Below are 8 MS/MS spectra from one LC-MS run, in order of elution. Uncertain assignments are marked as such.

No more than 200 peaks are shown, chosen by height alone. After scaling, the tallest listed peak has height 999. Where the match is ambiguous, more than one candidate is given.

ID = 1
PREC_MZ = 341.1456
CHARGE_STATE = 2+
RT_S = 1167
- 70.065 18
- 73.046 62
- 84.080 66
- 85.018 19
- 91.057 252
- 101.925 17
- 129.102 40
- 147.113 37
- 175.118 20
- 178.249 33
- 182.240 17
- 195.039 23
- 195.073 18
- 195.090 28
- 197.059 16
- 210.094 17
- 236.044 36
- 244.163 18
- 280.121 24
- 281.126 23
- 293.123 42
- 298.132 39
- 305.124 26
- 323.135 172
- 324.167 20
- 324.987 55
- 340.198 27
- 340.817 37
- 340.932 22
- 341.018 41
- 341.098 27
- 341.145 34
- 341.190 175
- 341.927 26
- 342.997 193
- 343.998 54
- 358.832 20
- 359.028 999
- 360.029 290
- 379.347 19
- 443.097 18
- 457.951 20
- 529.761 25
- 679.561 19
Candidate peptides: not identified

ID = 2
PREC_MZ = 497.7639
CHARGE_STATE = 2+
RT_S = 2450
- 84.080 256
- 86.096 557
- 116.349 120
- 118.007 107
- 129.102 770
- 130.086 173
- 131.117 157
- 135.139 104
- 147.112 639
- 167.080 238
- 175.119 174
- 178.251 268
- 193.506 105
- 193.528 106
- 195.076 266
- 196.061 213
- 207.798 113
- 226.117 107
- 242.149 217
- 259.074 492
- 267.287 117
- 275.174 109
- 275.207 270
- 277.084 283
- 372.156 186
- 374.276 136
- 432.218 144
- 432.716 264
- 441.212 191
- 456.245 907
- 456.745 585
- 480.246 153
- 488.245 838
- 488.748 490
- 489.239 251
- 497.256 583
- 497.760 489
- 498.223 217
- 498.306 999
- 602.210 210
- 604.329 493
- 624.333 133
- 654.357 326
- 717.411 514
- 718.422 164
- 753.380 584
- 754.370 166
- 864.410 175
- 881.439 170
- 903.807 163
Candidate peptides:
  LQEDAYKK - 90%
PTMs: none
Calculated mass: 993.5131 Da
Order not fixed by the main ion series: D4-Y6
Peak labels:
147.112	y1+ +K
275.207	y2+ +K
624.333	y5+ +DAY
753.380	y6+ +E
881.439	y7+ +Q
242.149	b2+ +LQ
129.102	y1-H2O+
130.086	y1-NH3+
864.410	y7-NH3+
432.218	y7-H2O++
497.760	parent++
84.080	imm. K-NH3
86.096	imm. L/I

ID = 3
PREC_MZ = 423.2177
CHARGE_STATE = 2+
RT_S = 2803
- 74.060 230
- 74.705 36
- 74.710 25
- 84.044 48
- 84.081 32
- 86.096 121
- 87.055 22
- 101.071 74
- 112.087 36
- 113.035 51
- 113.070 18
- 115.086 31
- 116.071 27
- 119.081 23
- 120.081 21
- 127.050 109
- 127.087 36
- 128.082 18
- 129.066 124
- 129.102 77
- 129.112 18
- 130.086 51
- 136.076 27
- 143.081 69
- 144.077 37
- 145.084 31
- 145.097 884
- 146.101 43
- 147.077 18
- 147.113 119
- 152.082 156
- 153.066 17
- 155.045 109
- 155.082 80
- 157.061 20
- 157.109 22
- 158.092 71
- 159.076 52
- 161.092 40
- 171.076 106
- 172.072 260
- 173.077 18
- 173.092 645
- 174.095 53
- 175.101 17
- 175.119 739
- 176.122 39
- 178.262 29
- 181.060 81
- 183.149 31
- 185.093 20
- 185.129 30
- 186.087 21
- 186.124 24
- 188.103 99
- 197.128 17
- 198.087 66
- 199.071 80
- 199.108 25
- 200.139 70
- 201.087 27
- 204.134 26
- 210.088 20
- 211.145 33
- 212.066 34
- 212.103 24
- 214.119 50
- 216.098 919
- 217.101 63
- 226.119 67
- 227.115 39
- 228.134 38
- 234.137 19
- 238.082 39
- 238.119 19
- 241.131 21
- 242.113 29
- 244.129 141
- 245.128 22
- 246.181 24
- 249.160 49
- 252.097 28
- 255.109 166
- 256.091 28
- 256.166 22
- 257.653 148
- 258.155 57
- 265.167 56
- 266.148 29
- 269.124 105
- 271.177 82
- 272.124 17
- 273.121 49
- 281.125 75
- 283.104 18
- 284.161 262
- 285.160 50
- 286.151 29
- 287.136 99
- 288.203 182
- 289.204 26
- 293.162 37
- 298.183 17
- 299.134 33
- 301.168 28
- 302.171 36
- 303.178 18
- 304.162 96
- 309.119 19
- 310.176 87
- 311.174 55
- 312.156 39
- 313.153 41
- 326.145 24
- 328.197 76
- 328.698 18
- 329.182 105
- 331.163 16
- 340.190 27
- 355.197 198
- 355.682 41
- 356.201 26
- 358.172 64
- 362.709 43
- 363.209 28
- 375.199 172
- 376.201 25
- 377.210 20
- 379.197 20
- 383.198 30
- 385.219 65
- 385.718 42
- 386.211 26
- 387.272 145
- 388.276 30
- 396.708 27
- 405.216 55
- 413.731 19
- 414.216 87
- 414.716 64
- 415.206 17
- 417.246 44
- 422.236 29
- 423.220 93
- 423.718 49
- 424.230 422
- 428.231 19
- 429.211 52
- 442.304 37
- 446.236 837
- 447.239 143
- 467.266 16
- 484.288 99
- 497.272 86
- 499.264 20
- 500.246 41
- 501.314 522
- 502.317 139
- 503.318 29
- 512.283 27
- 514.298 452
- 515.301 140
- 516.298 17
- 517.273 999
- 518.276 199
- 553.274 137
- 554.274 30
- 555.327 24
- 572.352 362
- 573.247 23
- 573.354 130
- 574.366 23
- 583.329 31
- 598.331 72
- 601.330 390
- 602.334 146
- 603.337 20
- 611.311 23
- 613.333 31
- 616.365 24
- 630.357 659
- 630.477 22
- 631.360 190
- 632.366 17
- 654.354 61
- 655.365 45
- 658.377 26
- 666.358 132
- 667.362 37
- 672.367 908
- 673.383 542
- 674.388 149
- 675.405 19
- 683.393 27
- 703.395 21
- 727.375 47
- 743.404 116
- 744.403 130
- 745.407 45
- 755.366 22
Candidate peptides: unidentified
Part of the spectrum fits: TAASPIER (2+), giving b2+ 173.092, y1+ 175.119, b3+ 244.129, y2+ 304.162, b4+ 331.163, y3+ 417.246, y4+ 514.298, y5+ 601.330, y6+ 672.367, y7+ 743.404

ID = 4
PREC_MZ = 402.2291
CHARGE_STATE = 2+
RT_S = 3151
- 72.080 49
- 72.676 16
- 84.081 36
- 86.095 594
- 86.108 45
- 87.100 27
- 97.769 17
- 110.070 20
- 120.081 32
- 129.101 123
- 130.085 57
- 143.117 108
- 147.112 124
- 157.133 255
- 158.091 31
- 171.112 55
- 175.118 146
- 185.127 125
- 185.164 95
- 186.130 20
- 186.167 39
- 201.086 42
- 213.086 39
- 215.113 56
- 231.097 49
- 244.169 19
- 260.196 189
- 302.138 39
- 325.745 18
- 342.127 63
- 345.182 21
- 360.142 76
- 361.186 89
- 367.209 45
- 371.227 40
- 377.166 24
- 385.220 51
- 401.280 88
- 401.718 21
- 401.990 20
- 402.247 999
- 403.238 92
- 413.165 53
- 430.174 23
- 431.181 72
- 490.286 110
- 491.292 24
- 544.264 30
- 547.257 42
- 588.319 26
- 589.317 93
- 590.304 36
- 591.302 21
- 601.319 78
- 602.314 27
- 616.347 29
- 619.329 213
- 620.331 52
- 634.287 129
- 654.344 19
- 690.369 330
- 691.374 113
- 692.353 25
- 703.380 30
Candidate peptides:
  LAETEIK - 80%
Peak labels:
147.112	y1+ +K
260.196	y2+ +I
490.286	y4+ +TE
619.329	y5+ +E
690.369	y6+ +A
185.127	b2+ +LA
544.264	b5+ +ETE
129.101	y1-H2O+
130.085	y1-NH3+
371.227	y3-H2O+
601.319	y5-H2O+
602.314	y5-NH3+
157.133	a2+
201.086	AE internal
213.086	ET-H2O internal
231.097	ET internal
342.127	ETE-H2O internal
360.142	ETE internal
84.081	imm. K-NH3
86.095	imm. L/I
87.100	imm. L/I 13C
186.130	b2+ 13C
491.292	y4+ 13C
620.331	y5+ 13C
691.374	y6+ 13C

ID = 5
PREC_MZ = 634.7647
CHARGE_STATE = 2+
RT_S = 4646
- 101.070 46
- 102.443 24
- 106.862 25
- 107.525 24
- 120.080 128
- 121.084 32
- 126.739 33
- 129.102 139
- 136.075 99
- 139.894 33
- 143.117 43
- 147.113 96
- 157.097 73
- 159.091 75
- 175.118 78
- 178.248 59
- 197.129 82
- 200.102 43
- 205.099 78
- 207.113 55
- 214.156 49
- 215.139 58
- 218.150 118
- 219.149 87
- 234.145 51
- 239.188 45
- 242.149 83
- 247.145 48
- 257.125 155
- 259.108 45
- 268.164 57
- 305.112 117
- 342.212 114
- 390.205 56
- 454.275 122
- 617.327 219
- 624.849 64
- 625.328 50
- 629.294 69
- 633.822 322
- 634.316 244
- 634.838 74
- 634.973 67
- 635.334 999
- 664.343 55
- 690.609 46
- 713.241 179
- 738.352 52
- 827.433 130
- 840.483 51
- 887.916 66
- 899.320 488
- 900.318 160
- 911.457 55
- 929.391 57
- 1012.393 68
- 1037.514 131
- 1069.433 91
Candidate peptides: no confident match

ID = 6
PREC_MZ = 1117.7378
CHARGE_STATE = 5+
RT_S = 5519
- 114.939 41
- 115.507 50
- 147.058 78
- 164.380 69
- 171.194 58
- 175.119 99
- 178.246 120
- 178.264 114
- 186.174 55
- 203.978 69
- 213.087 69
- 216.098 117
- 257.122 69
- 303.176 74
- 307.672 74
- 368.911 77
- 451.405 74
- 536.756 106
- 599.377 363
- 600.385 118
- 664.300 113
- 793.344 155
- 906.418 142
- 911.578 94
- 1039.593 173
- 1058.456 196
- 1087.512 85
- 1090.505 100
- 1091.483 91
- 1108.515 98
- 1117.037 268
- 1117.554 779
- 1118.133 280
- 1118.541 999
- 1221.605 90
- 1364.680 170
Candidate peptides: unknown

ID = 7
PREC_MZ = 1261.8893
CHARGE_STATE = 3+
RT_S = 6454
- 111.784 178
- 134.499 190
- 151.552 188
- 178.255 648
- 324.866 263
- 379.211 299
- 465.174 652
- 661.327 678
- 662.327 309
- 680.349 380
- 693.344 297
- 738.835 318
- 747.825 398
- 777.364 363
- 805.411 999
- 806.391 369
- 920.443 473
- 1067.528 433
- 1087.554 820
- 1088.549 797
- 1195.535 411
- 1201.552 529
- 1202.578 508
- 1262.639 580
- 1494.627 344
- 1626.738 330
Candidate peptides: unknown

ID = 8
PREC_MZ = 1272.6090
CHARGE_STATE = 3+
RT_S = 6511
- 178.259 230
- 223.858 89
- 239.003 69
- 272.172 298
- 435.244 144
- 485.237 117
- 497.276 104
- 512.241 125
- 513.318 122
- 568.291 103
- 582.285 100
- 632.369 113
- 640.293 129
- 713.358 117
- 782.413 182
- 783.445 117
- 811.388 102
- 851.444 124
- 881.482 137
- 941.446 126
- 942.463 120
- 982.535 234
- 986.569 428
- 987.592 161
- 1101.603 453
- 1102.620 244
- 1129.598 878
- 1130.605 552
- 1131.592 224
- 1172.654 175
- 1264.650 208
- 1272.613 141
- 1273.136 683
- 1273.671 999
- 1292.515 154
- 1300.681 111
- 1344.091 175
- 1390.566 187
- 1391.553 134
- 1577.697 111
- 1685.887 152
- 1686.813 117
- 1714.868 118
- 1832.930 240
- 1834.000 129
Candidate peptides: no peptide assigned

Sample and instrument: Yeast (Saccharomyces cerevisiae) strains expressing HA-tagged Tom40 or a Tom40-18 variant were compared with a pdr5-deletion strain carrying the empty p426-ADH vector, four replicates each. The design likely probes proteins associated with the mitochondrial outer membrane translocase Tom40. Sample conditions: organism: Saccharomyces cerevisiae. Enzymatic digestion was performed using trypsin. The technique used to fragment the peptides was HCD.